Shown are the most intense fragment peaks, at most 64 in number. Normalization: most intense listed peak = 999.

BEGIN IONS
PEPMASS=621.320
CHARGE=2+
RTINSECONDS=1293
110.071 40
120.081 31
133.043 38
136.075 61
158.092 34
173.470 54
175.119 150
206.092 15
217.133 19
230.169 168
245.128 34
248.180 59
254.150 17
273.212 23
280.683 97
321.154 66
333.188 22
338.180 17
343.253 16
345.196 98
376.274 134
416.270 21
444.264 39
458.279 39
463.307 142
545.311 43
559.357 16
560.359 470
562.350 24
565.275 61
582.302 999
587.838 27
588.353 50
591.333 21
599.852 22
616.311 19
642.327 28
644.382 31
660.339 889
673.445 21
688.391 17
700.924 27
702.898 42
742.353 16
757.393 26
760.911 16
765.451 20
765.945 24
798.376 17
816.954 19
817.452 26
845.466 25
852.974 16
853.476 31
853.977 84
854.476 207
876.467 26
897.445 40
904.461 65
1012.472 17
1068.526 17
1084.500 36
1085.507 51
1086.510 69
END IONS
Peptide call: (tmt)-DVTDPFYR (confidence 99%)
Formula: C54[13C]4H85N12[15N]O17; Calculated monoisotopic mass: 1240.6291 Da; Intensity explained: 58%; Bonds covered: 7 of 7; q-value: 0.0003; Protein match: Eukaryotic translation initiation factor 5-like protein (CTHT_0024540, G0S5E7); Protein positions: 10-17; Neutral mass: 1240.625 Da; Order not shown by the fragments: none
Peak annotations:
120.081 → imm. F
136.075 → imm. Y
158.092 → y1-17
175.119 → y1
217.133 → int(PF-28)
230.169 → intact tag
245.128 → int(PF)
321.154 → y2-17
338.180 → y2
345.196 → b1
416.270 → a2
444.264 → b2
545.311 → b3
565.275 → y4-17
582.302 → y4
642.327 → b4-18
660.339 → b4
757.393 → b5
798.376 → y6
876.467 → a6
897.445 → y7
904.461 → b6

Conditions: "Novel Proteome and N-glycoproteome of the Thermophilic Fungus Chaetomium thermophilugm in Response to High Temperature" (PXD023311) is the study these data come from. Sample species: Thermochaetoides thermophila. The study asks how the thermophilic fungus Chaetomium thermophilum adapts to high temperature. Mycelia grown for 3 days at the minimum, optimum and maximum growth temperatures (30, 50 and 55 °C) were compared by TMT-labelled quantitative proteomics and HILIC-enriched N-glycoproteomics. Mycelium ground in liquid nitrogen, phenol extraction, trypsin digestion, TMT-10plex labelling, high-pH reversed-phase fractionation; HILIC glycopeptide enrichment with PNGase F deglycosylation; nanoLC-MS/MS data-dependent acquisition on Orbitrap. Sample conditions: strain: CGMCC 3.17990; material: mycelium; medium: CCM medium; time: 3 days growth; temperature: 30, 50 and 55 °C mixed in one TMT set; fraction: 12. Protein digestion was performed with trypsin. The instrument was Q Exactive Plus, and the fragmentation method was HCD.